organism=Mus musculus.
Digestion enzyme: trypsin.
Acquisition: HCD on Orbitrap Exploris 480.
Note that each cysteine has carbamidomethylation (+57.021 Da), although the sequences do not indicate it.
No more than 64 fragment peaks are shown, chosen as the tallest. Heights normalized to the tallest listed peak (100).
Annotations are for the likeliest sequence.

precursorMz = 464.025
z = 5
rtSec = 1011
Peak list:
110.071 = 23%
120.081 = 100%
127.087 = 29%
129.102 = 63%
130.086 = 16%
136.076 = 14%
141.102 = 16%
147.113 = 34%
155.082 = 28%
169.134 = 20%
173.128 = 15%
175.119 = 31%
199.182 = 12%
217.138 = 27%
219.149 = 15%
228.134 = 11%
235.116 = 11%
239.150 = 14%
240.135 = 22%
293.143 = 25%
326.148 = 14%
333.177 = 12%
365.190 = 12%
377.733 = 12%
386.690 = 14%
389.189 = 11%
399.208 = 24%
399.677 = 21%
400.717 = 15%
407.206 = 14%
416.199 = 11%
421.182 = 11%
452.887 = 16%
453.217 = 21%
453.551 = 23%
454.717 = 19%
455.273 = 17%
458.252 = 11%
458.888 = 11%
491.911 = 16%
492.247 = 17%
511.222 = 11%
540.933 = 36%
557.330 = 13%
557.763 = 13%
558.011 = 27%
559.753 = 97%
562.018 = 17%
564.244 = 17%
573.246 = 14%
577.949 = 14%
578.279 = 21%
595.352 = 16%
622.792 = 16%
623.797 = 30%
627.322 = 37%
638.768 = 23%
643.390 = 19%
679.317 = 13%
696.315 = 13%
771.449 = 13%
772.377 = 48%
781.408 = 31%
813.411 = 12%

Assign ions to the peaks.
110.071 = imm(H) | 120.081 = imm(F) | 141.102 = a2 | 175.119 = y1 | 389.189 = y7²⁺ | 399.208 = y3 | 416.199 = y11³⁺ | 421.182 = b4 | 458.888 = y12³⁺ | 491.911 = y13³⁺ | 492.247 = y13³⁺+i | 511.222 = y9²⁺ | 540.933 = y14³⁺ | 559.753 = y10²⁺ | 623.797 = y11²⁺ | 679.317 = y12-NH3²⁺ | 696.315 = b6

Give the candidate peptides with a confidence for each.
APHDFQFVQKPDESGPHSHR (prob. 0.99)

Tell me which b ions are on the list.
b4 and b6.